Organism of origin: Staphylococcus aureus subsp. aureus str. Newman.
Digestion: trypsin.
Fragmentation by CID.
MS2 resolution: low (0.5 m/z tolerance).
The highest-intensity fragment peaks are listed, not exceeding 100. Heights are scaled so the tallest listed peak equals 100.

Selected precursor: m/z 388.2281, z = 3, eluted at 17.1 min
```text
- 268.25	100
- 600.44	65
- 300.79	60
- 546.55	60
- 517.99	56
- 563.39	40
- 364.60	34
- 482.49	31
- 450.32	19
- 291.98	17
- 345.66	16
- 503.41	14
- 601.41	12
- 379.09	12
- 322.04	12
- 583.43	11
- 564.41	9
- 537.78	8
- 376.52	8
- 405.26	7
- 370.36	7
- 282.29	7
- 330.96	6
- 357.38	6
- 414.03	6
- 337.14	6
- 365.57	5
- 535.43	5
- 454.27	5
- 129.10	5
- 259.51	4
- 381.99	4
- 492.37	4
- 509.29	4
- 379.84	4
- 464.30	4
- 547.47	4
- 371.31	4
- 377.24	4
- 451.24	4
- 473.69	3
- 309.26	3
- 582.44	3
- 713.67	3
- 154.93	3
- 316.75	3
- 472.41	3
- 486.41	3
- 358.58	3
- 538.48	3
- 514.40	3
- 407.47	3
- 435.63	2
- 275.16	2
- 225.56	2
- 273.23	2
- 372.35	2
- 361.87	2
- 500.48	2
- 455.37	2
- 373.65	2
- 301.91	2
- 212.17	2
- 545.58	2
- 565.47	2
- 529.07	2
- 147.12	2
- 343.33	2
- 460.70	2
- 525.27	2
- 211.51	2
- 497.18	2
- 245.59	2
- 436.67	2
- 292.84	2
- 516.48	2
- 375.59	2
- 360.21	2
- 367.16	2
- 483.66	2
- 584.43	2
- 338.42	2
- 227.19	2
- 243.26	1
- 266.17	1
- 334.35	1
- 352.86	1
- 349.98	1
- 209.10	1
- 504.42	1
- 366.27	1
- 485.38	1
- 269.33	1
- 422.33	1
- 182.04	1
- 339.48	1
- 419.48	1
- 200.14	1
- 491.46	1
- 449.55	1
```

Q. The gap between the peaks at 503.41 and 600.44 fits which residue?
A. Gap of 97.03 observed, consistent with residue mass 97.05 for proline (P).

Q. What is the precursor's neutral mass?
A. (m/z − 1.00728) × 3 = 1161.662 Da.

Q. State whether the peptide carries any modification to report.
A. Negative.

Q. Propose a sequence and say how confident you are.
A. AGAHIIPNNKK - 0.99

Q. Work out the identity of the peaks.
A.
- 300.79: y5^2+
- 322.04: b7-H2O^2+ or y8^3+
- 337.14: b4
- 345.66: y9^3+
- 364.60: y10^3+
- 450.32: b5
- 451.24: b5 iso1
- 482.49: y8^2+
- 503.41: y4
- 504.42: y4 iso1
- 517.99: y9^2+
- 546.55: y10^2+
- 563.39: b6
- 564.41: b6 iso1
- 583.43: y5-NH3
- 584.43: y5-NH3 iso1
- 600.44: y5
- 601.41: y5 iso1